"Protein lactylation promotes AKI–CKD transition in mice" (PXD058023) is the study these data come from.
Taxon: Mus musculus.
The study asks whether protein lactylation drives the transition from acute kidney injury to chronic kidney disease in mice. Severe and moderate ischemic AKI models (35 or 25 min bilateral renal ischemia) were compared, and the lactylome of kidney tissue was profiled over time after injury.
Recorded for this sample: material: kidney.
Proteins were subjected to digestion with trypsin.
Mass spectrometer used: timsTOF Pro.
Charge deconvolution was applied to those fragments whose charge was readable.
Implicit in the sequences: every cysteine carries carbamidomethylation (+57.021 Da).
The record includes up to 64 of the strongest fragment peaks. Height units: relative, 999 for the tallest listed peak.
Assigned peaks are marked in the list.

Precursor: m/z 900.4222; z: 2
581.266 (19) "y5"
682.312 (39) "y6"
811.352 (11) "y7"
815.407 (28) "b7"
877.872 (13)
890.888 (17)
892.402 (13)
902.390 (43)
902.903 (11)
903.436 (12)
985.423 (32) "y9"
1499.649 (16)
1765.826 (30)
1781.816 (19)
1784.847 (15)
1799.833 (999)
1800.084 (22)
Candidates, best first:
1. K[+86.0368]SLGDDISSETSGDFR, 0.40
2. something else, 0.60
Precursor neutral mass: 1798.830 Da